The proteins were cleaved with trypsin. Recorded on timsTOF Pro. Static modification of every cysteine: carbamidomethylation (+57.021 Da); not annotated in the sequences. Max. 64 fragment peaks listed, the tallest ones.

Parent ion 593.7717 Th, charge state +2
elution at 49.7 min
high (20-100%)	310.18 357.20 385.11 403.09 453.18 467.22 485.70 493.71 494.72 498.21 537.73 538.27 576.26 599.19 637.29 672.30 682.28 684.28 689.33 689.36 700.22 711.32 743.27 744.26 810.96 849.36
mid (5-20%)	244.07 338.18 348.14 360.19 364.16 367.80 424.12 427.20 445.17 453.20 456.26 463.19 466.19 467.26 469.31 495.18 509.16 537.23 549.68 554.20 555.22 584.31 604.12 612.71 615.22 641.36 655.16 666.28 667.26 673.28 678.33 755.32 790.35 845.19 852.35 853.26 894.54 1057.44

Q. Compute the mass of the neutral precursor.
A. 1185.529 Da; that is (m/z − 1.00728) times 2.

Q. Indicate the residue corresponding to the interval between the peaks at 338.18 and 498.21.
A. Gap 160.03: cysteine (C) with carbamidomethylation, residue mass 160.03.

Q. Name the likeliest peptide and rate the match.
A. LSHCWMQPK
Chance of being right: 0.95

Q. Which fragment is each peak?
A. 338.18 is b3; 463.19 is b7-H2O²⁺; 493.71 is y7²⁺; 498.21 is b4; 537.23 is y8²⁺; 684.28 is b5; 689.33 is y5; 849.36 is y6

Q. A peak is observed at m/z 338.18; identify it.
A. The peak at m/z 338.18 is assigned to b3, which represents the first 3 residues (LSH), charge 1+.

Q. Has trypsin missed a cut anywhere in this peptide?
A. There are none.